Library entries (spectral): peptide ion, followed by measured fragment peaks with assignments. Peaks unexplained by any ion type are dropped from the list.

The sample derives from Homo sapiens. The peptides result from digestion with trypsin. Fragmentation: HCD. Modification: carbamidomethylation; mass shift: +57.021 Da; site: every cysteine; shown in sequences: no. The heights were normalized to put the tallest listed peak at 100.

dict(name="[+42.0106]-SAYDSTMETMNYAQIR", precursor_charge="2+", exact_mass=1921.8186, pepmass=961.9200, peaks={
    1559.68: (46, "y13+"),
    1444.66: (59, "y12+"),
    1357.63: (47, "y11+"),
    1256.58: (74, "y10+"),
    1125.54: (75, "y9+"),
    996.49: (90, "y8+"),
    953.42: (100, "precursor-H2O++ 13C"),
    952.92: (59, "precursor-H2O++"),
    927.35: (35, "b8+"),
    895.44: (41, "y7+"),
    798.30: (19, "b7+"),
    764.41: (42, "y6+"),
    650.36: (25, "y5+"),
    649.26: (29, "b6-H2O+"),
    487.30: (26, "y4+"),
    416.26: (23, "y3+"),
    288.20: (18, "y2+"),
    175.12: (71, "y1+"),
    136.08: (26, "immonium Y")
})
Reliability: 0.99

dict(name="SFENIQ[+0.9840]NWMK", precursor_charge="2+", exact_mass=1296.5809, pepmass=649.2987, peaks={
    1063.49: (26, "y8+"),
    1046.48: (6, "y8-NH3+"),
    1045.48: (4, "y8-H2O+"),
    934.45: (21, "y7+"),
    820.41: (13, "y6+"),
    707.32: (41, "y5+"),
    591.28: (7, "b5+"),
    578.28: (17, "y4+"),
    574.25: (2, "b5-NH3+"),
    563.29: (2, "a5+"),
    478.20: (5, "b4+"),
    464.23: (9, "y3+"),
    461.17: (5, "b4-NH3+"),
    364.15: (6, "b3+"),
    346.14: (2, "b3-H2O+"),
    278.15: (10, "y2+"),
    277.12: (5, "internal FE"),
    249.12: (3, "internal FE-CO"),
    244.09: (9, "internal EN"),
    235.11: (33, "b2+"),
    226.08: (5, "internal EN-H2O"),
    207.11: (100, "a2+"),
    147.11: (12, "y1+"),
    130.09: (7, "y1-NH3+"),
    129.10: (11, "y1-H2O+"),
    120.08: (25, "immonium F")
})
Reliability: 0.98

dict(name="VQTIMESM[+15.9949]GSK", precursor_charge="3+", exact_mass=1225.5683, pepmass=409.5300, peaks={
    785.32: (10, "y7+"),
    767.31: (14, "y7-H2O+"),
    721.32: (16, "y7-CH4SO+"),
    654.28: (68, "y6+"),
    636.27: (46, "y6-H2O+"),
    590.28: (41, "y6-CH4SO+"),
    525.24: (77, "y5+"),
    507.22: (5, "y5-H2O+"),
    461.24: (53, "y5-CH4SO+"),
    442.27: (18, "b4+"),
    438.20: (13, "y4+"),
    424.26: (52, "b4-H2O+"),
    384.16: (5, "y7-H2O++"),
    374.20: (17, "y4-CH4SO+"),
    343.20: (3, "internal QTI"),
    329.18: (59, "b3+"),
    311.17: (100, "b3-H2O+"),
    291.17: (45, "y3+"),
    263.12: (5, "y5++"),
    261.09: (5, "internal ME"),
    235.07: (4, "internal SM[+15.9949]"),
    234.15: (13, "y2+"),
    233.10: (3, "internal ME-CO"),
    230.11: (5, "internal QT"),
    228.13: (76, "b2+"),
    215.14: (12, "internal TI"),
    212.10: (5, "internal QT-H2O"),
    211.11: (18, "b2-NH3+"),
    187.14: (38, "internal TI-CO"),
    147.11: (17, "y1+"),
    130.09: (7, "y1-NH3+"),
    129.10: (21, "y1-H2O+")
})
Reliability: 0.99

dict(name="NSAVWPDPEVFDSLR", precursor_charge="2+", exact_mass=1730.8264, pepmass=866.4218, peaks={
    1459.72: (5, "y12+"),
    1360.65: (32, "y11+"),
    1174.57: (100, "y10+"),
    1077.52: (7, "y9+"),
    962.49: (92, "y8+"),
    736.40: (4, "y6+"),
    680.83: (10, "y11++"),
    637.33: (5, "y5+"),
    587.79: (4, "y10++"),
    558.27: (13, "b5+"),
    541.24: (4, "b5-NH3+"),
    540.26: (3, "b5-H2O+"),
    481.75: (6, "y8++"),
    375.24: (14, "y3+"),
    372.19: (43, "b4+"),
    355.16: (3, "b4-NH3+"),
    344.19: (7, "a4+"),
    326.17: (3, "internal PEV"),
    286.15: (4, "internal VW"),
    273.12: (83, "b3+"),
    258.14: (3, "internal SAV"),
    256.09: (4, "b3-NH3+"),
    255.11: (11, "b3-H2O+"),
    245.12: (14, "a3+"),
    213.09: (4, "internal PD"),
    202.08: (37, "b2+"),
    201.12: (3, "internal SL"),
    184.07: (3, "b2-H2O+"),
    175.12: (11, "y1+"),
    171.11: (4, "internal AV"),
    159.09: (14, "immonium W"),
    120.08: (9, "immonium F")
})
Reliability: 0.99